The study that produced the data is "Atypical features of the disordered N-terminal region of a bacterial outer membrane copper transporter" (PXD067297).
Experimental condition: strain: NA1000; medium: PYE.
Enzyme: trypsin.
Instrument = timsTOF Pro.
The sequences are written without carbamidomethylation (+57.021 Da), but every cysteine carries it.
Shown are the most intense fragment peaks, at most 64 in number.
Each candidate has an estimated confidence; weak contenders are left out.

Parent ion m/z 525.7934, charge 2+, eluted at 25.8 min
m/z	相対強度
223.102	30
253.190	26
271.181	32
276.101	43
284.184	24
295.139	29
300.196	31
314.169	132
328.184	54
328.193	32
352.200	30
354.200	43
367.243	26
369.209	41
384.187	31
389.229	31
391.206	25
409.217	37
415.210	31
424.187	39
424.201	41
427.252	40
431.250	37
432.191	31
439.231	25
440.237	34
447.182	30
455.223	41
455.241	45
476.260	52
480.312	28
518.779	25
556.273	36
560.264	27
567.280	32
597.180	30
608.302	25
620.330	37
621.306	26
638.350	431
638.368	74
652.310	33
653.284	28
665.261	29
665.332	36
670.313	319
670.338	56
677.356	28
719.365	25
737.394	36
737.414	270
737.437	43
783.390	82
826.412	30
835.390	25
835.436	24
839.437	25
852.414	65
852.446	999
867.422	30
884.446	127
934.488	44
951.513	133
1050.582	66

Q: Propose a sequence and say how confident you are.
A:
#1 VVDVISYQK: very likely

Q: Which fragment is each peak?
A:
638.35	y5
737.41	y6
369.21	y6 2+
852.45	y7
951.51	y8
476.26	y8 2+
314.17	b3
934.49	y8-NH3
1050.58	precursor
328.18	internal DVI
427.25	internal VDVI

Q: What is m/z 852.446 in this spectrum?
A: For m/z 852.446, the assignment is y7: the last 7 residues (DVISYQK), charge 1+.